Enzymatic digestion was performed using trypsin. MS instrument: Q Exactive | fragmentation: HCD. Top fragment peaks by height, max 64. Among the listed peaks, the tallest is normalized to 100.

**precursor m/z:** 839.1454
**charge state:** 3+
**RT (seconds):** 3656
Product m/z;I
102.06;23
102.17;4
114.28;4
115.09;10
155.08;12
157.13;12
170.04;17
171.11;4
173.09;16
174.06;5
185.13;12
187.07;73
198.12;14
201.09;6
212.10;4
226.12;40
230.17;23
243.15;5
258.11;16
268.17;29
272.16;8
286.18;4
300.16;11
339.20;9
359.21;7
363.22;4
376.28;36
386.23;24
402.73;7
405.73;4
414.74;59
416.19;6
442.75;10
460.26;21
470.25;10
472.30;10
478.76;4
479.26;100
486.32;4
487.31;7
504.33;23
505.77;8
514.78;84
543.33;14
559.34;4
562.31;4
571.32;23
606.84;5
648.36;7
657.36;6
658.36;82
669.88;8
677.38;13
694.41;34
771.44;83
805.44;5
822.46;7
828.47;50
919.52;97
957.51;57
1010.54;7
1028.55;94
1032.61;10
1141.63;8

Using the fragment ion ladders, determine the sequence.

Precursor record: m/z 839.1454 | charge 3+ | neutral mass 2514.414 Da.

Beginning at water plus a proton (19.018), read the y ions from the C-terminus:
y1 376.28: +357.26 = K(+229.16)
y2 504.33: +128.05 = Q
y3 694.41: +190.08 = W(+3.99)
y4 822.46: +128.05 = Q
y5 919.52: +97.06 = P
y6 1032.61: +113.09 = L/I
Remainder from the last y ion to MH+: 1482.81 = a gap that this step does not resolve

b series, N-terminal end first, starting from the mass of a proton (1.007):
b1 359.21: +358.20 = E with the terminal +229.16
b2 472.30: +113.09 = L/I
b3 543.33: +71.03 = A
b4 658.36: +115.03 = D
b5 771.44: +113.08 = L/I
b6 828.47: +57.03 = G
b7 957.51: +129.04 = E
b8 1028.55: +71.04 = A
b9 1141.63: +113.08 = L/I

Between the cleavages of b 1141.63 and y 1032.61, by the precursor mass: 342.19 = perhaps R + W (order unknown)

What the steps support is [TMT6plex]-ELADLGEAL<gap 342.19>LPQW[Trp->Kynurenin]QK[TMT6plex]; they leave the rest open. Each L may be isoleucine.

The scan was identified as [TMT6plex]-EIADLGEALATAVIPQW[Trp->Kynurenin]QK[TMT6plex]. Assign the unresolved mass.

Gap 342.19 -> ATAV (342.190)
Calculated mass 2514.410 Da; observed 2514.414 Da.

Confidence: good
Marked peaks: imm E (102.06) | int AT-18 (155.08) | int IA-28 (157.13) | int LG (171.11) | int AT (173.09) | int IA (185.13) | int AD (187.07) | int PQ-28 (198.12) | int EA (201.09) | int PQ (226.12) | whole tag (230.17) | int GEA (258.11) | int LAT-18 (268.17) | int TAV (272.16) | int LAT (286.18) | int IAD (300.16) | int IPQ (339.20) | b1 (359.21) | y1 (376.28) | int PQW[Trp->Kynurenin] (416.19) | y5^2 (460.26) | b2 (472.30) | y2-18 (486.32) | y2-17 (487.31) | y2 (504.33) | b3 (543.33) | b4 (658.36) | y3-17 (677.38) | y3 (694.41) | b5 (771.44) | y4-17 (805.44) | y4 (822.46) | b6 (828.47) | y5 (919.52) | b7 (957.51) | b8-18 (1010.54) | b8 (1028.55) | y6 (1032.61) | b9 (1141.63)